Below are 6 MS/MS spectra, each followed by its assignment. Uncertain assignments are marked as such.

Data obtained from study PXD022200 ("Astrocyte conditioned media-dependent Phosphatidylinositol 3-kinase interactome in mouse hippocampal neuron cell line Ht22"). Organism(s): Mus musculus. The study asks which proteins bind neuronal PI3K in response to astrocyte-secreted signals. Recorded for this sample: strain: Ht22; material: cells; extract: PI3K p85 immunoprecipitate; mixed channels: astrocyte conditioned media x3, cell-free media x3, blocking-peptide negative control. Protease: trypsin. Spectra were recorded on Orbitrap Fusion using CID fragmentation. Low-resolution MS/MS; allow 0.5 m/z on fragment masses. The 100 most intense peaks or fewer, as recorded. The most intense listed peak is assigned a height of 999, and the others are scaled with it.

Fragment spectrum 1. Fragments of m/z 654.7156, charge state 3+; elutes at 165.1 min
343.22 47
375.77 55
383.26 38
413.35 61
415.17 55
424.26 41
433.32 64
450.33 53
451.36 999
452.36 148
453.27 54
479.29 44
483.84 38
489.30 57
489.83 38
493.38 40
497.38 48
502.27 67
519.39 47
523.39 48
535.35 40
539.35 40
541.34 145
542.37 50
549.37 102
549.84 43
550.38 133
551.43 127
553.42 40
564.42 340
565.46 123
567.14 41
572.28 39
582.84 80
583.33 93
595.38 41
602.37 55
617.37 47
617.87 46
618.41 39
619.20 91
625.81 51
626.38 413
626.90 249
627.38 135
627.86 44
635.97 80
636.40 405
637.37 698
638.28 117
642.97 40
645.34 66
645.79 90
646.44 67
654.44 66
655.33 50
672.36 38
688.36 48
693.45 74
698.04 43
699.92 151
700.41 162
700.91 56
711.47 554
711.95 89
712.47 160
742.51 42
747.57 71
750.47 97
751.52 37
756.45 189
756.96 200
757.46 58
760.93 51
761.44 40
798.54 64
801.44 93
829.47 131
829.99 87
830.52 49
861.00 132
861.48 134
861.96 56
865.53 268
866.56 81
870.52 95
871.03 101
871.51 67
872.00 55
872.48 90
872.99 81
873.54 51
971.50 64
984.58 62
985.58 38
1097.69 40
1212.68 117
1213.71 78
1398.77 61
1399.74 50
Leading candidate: IQSLVGLSWIDWLK[+304.2054], 99%
Bonds covered: 10 of 13
Assigned peaks:
375.77 y3++
451.36 y1
452.36 y1 iso1
489.83 y5++
541.34 b5
542.37 b5 iso1
549.37 b10++
564.42 y2
565.46 y2 iso1
582.84 y6++
626.38 y7++
693.45 b7-H2O
699.92 b12++
711.47 b7 or y9++
750.47 y3
751.52 y3 iso1
756.45 b13++
760.93 y10++
798.54 b8
861.48 y12++
865.53 y4
866.56 y4 iso1
984.58 b9
985.58 b9 iso1
1097.69 b10
1212.68 b11
1213.71 b11 iso1
1398.77 b12
1399.74 b12 iso1

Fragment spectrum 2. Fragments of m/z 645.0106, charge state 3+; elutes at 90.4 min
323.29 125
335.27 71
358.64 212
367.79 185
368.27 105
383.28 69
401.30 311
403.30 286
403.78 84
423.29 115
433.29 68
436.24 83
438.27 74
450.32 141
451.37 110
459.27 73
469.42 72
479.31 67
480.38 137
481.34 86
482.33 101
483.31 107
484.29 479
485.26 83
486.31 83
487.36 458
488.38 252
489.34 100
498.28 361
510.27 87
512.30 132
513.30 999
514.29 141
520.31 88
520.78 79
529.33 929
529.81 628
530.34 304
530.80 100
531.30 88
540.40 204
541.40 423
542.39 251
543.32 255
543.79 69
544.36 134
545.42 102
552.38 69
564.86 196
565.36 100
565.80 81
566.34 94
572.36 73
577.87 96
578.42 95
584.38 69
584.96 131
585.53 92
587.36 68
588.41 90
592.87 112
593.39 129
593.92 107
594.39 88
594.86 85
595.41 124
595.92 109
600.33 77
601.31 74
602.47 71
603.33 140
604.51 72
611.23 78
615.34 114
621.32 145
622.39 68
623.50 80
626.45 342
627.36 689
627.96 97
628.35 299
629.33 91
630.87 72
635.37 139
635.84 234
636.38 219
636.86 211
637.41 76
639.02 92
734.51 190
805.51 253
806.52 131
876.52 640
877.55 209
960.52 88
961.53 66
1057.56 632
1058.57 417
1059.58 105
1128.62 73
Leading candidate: [+304.2054]-GASTLAAPN[+0.9840]GHYILSR, 60%
Assigned peaks:
433.29 b2
487.36 b8++
520.31 b3
529.33 y9++
600.33 y11++
603.33 b4-H2O
604.51 b4-H2O iso1
621.32 b4
622.39 b4 iso1
734.51 b5
805.51 b6
806.52 b6 iso1
876.52 b7
877.55 b7 iso1
960.52 y8
961.53 y8 iso1
1057.56 y9
1058.57 y9 iso1
1128.62 y10

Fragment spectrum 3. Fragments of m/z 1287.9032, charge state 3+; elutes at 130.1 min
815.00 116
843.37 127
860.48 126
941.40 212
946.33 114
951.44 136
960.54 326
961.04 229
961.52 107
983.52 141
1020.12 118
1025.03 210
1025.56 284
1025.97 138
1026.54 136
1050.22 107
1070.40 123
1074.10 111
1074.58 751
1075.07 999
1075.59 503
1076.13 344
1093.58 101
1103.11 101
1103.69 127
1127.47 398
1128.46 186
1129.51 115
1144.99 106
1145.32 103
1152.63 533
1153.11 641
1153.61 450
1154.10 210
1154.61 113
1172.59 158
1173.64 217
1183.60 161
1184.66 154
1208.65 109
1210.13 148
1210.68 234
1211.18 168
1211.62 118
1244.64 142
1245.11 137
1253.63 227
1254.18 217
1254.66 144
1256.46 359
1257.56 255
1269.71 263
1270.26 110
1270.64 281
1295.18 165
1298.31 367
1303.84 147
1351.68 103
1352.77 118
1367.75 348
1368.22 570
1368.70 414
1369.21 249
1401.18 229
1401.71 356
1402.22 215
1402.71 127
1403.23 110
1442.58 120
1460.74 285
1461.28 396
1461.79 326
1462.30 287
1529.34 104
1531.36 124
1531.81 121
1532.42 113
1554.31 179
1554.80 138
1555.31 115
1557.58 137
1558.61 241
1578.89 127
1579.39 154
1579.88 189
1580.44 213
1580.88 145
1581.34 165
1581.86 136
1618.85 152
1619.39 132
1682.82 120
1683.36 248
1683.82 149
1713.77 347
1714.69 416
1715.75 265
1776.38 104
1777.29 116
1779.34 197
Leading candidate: [+304.2054]-EDM[+15.9949]AALEK[+304.2054]DYEEVGVDSVEGEGEEEGEEY selected as M+1, 99%
Bonds covered: 13 of 28
Assigned peaks:
941.40 y8
951.44 b6
960.54 b11++
1070.40 y9
1074.58 b13++
1103.11 b14++
1127.47 y10
1128.46 y10 iso1
1152.63 b15++
1210.13 b16++
1253.63 b17++
1256.46 y11
1257.56 y11 iso1
1367.75 b19++
1442.58 y13
1460.74 b21++
1557.58 y14
1682.82 b25++
1713.77 y16
1714.69 y28++

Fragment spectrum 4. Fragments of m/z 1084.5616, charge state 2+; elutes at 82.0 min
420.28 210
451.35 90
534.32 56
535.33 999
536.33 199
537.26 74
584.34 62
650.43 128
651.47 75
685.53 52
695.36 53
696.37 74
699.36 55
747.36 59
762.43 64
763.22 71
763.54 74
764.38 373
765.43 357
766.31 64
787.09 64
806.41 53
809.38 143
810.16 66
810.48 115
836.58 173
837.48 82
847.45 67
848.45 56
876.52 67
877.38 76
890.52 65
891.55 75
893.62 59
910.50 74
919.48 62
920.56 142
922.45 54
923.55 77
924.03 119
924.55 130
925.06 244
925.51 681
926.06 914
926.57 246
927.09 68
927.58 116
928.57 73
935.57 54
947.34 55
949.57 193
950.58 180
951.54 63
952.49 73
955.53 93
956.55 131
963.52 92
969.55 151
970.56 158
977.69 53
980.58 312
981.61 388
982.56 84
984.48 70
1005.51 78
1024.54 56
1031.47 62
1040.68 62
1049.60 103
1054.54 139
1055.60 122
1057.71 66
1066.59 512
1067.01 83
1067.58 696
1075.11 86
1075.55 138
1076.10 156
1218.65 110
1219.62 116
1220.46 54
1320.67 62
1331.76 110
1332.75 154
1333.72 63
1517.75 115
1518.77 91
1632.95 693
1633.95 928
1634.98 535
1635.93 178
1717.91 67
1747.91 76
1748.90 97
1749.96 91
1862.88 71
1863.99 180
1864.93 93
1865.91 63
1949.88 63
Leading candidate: [+304.2054]-DDPSQ[+0.9840]SANVLGEAQK[+304.2054], 60%; alternatively [+304.2054]-DDPSQSANVLGEAQ[+0.9840]K[+304.2054], 10%; alternatively [+304.2054]-DDPSQSAN[+0.9840]VLGEAQK[+304.2054], 10%
The peaks do not settle the modification site.
Assigned peaks, assuming the first:
420.28 b1
451.35 y1
535.33 b2
536.33 b2 iso1
650.43 y3
762.43 y4-NH3
836.58 y5
837.48 y5 iso1
848.45 b5
935.57 b6
949.57 y6
1075.55 p-H2O++
1219.62 b9
1220.46 b9 iso1
1320.67 y10
1332.75 b10
1333.72 b10 iso1
1633.95 y13
1634.98 y13 iso1
1717.91 b14
1748.90 y14
1749.96 y14 iso1

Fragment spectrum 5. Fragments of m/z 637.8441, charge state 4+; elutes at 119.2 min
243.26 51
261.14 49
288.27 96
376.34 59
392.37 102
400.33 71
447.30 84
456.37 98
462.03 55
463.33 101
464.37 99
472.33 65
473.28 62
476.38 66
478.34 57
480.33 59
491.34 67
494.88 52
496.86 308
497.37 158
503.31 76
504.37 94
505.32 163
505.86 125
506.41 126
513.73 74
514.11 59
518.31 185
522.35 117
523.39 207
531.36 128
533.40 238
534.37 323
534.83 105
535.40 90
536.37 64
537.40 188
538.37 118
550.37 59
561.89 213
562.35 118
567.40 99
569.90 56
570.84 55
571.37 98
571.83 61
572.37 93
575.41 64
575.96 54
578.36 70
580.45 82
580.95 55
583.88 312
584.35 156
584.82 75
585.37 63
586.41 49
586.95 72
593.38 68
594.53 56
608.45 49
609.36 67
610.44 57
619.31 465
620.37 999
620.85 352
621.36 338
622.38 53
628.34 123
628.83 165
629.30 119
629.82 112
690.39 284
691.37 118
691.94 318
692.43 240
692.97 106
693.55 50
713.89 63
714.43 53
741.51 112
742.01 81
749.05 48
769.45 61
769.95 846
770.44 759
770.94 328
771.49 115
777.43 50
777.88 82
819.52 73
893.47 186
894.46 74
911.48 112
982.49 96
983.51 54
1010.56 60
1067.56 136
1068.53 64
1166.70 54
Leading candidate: [+304.2054]-AFGEDSVGVIFK[+304.2054]N[+0.9840]GDDLR, 95%
Bonds covered: 12 of 17
Assigned peaks:
288.27 y2
376.34 b1
505.32 b2-H2O
518.31 y4
523.39 b2
534.37 b8++
561.89 y7++
575.41 y5
580.45 b3
583.88 b9++
690.39 y6
691.37 y6 iso1
691.94 y9++
713.89 b11++
741.51 y10++
769.95 y11++
819.52 y12++
893.47 b6-H2O
894.46 b6-H2O iso1
911.48 b6
1010.56 b7
1067.56 b8
1068.53 b8 iso1
1166.70 b9

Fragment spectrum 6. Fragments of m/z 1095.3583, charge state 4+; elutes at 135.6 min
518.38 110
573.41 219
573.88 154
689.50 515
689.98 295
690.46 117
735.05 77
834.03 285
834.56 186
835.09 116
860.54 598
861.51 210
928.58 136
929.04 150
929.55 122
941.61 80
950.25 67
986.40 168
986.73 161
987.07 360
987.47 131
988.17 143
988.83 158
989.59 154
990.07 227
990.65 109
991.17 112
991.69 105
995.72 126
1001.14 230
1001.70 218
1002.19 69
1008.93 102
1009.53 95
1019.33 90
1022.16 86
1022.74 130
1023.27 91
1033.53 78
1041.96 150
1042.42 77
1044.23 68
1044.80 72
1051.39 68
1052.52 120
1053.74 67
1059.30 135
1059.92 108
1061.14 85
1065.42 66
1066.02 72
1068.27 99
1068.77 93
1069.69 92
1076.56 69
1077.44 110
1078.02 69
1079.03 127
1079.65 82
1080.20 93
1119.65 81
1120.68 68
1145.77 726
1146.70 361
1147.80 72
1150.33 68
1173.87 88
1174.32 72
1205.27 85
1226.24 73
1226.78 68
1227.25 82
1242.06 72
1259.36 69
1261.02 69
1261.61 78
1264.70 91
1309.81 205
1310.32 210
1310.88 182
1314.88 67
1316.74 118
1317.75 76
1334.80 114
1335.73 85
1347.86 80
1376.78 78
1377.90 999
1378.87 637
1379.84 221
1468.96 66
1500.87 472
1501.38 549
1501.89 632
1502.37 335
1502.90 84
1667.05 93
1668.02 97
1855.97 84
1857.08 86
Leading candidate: [+304.2054]-ASPATQPPPLLPPSTPGPDATVVGSAPTPLLPPSATAAVK[+304.2054] selected as M+1, 75%; alternatively [+304.2054]-ASPATQ[+0.9840]PPPLLPPSTPGPDATVVGSAPTPLLPPSATAAVK[+304.2054], 10%
Either deamidation, or the instrument picked a heavier isotope.
Assigned peaks, assuming the first:
573.41 y9++
689.50 b11++
735.05 y12++
834.03 y14++
860.54 b6
861.51 b6 iso1
941.61 y17++
1145.77 y9
1146.70 y9 iso1
1261.61 y24++
1264.70 b10
1309.81 y25++
1377.90 b11
1378.87 b11 iso1
1468.96 y12
1500.87 y29++
1667.05 y14
1668.02 y14 iso1